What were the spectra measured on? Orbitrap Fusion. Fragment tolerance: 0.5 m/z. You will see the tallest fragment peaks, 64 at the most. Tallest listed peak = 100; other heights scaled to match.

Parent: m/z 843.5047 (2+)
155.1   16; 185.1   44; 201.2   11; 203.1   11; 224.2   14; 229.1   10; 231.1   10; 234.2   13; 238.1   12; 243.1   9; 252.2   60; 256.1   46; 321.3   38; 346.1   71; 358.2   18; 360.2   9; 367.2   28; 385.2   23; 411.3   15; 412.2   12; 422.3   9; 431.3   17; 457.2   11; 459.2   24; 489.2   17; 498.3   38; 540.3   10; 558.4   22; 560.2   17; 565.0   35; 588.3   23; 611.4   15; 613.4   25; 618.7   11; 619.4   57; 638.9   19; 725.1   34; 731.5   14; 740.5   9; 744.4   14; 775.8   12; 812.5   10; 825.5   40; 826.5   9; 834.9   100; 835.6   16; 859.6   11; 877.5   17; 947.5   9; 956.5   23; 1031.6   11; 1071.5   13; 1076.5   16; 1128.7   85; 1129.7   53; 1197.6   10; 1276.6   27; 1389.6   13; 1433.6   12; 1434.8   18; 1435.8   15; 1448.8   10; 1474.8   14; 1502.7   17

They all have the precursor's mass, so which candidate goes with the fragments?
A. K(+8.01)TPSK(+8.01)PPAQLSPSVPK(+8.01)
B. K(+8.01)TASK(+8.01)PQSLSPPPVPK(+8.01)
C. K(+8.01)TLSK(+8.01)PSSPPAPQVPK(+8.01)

Answer: A (K(+8.01)TPSK(+8.01)PPAQLSPSVPK(+8.01)). The b and y ions that match come to 13 for A, 9 for B and 8 for C.

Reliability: 99%
Explained peaks:
y1	155.1
y2-H2O	234.2
b2	238.1
y2	252.2
b4	422.3
b5-H2O	540.3
b5	558.4
y11++	565.0
y14++	725.1
parent-H2O++	834.9
y10	1031.6
y11	1128.7
y11 M+1	1129.7
b14	1434.8
b14 M+1	1435.8
y14	1448.8